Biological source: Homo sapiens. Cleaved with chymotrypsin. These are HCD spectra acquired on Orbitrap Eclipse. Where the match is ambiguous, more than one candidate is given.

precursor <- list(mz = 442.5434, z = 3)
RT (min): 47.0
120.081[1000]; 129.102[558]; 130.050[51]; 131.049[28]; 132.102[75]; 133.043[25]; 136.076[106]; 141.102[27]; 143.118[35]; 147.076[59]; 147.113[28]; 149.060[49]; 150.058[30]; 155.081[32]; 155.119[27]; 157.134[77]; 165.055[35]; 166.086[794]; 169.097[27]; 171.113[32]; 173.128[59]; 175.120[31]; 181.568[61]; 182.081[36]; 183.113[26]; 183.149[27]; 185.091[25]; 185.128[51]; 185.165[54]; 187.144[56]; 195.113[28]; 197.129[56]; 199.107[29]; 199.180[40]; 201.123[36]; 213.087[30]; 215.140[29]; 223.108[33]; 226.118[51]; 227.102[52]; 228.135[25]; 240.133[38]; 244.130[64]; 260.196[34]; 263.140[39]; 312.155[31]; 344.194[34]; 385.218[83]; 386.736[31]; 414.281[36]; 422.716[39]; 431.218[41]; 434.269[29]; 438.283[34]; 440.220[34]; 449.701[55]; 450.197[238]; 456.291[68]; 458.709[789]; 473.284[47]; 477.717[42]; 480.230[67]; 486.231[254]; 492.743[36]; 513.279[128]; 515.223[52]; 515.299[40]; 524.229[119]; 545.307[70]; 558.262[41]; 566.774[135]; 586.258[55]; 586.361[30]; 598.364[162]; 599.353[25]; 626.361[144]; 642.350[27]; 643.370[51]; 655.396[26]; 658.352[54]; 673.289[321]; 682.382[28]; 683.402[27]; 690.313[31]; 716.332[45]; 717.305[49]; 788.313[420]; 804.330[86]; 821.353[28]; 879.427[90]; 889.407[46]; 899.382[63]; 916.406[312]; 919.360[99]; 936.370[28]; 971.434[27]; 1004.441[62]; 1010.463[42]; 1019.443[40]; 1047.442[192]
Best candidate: KDSAQRDDMIF, 90%
Mods: none | Elemental formula: C55H88N16O20S | Mass error: +0.2 ppm | Matched intensity: 41% | Bonds covered: 4 of 10 | Measured neutral mass: 1324.608 Da
Annotated peaks:
- 120.08: imm. F
- 166.09: y1
- 226.12: b2-H2O
- 227.10: b2-NH3
- 244.13: b2
- 449.70: b8-H2O++
- 450.20: b8-NH3++
- 458.71: b8++
- 515.22: b9-H2O++
- 524.23: b9++
- 899.38: b8-NH3
- 916.41: b8
- 1047.44: b9